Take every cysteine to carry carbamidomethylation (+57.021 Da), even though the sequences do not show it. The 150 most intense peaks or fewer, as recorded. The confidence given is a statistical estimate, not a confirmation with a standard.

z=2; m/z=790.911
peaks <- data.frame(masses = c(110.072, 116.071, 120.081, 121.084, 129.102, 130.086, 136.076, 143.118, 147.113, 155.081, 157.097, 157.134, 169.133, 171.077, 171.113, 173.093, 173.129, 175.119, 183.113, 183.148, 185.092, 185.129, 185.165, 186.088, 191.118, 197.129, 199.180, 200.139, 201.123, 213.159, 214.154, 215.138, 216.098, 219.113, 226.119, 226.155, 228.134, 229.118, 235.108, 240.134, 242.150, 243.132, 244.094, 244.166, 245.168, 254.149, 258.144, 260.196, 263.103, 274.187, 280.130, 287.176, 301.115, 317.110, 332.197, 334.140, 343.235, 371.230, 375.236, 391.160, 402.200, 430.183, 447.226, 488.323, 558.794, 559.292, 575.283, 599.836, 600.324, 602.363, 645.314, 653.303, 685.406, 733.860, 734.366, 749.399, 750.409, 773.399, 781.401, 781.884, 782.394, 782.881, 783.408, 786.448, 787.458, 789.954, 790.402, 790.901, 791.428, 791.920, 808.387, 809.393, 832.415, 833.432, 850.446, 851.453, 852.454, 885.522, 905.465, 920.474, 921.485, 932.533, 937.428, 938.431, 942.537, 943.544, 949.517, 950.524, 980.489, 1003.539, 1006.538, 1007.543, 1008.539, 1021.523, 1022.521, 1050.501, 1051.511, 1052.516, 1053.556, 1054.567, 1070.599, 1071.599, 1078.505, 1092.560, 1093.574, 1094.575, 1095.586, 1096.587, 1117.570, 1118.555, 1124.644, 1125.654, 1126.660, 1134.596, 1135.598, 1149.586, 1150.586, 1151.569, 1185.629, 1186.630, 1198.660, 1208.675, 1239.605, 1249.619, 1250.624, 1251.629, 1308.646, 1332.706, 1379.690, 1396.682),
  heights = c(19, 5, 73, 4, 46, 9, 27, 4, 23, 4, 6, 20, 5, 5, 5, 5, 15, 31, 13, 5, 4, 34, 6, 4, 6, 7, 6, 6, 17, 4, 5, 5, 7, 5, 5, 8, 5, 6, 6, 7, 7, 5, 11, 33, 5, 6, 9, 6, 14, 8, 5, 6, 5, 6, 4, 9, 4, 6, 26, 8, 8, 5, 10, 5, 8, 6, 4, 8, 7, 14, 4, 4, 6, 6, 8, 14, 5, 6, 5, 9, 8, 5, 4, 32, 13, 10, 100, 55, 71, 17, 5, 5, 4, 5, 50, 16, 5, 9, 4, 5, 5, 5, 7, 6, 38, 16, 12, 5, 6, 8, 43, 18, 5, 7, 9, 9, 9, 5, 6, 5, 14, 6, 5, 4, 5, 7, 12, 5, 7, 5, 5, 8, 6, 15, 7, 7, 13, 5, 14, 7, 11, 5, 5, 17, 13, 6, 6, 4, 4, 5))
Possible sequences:
1) LAFDQGVTM(+15.99)NITVR [99%]
Mods: oxidation on M9
Elemental formula: C68H113N19O22S
Share of listed intensity explained: 41%
Neutral mass: 1579.807 Da
Residues the ladder does not order: none
Fragment assignments: 120.081 imm. F, 121.084 imm. F M+1, 157.134 a2, 175.119 y1, 185.129 b2, 240.134 internal GVT-H2O, 258.144 internal GVT, 274.187 y2, 301.115 internal DQG, 332.197 b3, 334.140 internal AFD, 375.236 y3, 391.160 internal FDQ, 447.226 b4, 488.323 y4, 558.794 y10-H2O(2+), 559.292 y10-H2O(2+) M+1, 575.283 b5, 602.363 y5, 734.366 y13(2+), 749.399 y6, 750.409 y6 M+1, 786.448 y7-CH4SO, 787.458 y7-CH4SO M+1, 832.415 b8, 850.446 y7, 851.453 y7 M+1, 852.454 y7 M+2, 885.522 y8-CH4SO, 942.537 y9-CH4SO, 943.544 y9-CH4SO M+1, 949.517 y8, 950.524 y8 M+1, 1006.538 y9, 1007.543 y9 M+1, 1008.539 y9 M+2, 1070.599 y10-CH4SO, 1071.599 y10-CH4SO M+1, 1117.570 y10-NH3, 1134.596 y10, 1135.598 y10 M+1, 1185.629 y11-CH4SO, 1186.630 y11-CH4SO M+1, 1249.619 y11, 1250.624 y11 M+1, 1251.629 y11 M+2, 1396.682 y12

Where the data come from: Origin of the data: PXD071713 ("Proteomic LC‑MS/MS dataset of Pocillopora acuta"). Organism of origin: Pocillopora acuta. Recorded for this sample: material: whole larvae (pool of 10); time: stage 4 settler. Protein cleavage by trypsin. Instrument: Q Exactive HF, HCD.